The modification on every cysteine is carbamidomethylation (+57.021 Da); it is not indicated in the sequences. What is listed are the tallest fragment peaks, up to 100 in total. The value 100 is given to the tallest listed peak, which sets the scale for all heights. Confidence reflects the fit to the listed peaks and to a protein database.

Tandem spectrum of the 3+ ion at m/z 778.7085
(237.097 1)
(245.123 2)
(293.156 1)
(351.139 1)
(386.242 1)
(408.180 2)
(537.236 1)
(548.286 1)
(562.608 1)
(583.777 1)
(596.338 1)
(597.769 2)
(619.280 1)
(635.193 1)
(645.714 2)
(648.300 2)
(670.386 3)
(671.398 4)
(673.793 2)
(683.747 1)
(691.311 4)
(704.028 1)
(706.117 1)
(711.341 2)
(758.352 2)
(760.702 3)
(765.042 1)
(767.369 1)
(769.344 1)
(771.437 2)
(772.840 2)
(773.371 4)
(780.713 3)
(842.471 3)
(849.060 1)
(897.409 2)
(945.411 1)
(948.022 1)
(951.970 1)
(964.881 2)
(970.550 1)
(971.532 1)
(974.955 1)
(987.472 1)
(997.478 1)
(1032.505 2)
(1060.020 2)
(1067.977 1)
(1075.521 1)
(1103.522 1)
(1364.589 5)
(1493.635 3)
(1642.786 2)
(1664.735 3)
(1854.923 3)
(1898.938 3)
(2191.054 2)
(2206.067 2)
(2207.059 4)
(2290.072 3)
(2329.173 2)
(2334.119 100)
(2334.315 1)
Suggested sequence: GAGSYTIMVLFADQATPTSPIR and a calcium ion in place of two protons (+37.947 Da), position not fixed by the fragments [low, 40%]
Neutral mass: 2333.104 Da
Assignments: b6 (537.24) | y11^2+ (597.77) | y6 (670.39) | y7 (771.44) | y8 (842.47) | y9 (970.55) | y20^2+ (1103.52) | b13 (1364.59) | b16 (1664.74) | y17 (1898.94) | y20 (2206.07) | y20 13C (2207.06) | prec (2334.12)

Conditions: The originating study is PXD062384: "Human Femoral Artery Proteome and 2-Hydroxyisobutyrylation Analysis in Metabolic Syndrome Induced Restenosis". Taxon: Homo sapiens. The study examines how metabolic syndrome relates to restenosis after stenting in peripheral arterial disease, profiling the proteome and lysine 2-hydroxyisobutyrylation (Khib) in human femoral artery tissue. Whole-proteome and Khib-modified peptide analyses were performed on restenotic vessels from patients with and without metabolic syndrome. The digestion used trypsin. Spectra from timsTOF Pro. Processing: isotope clusters collapsed and converted to charge 1; other peaks left as measured.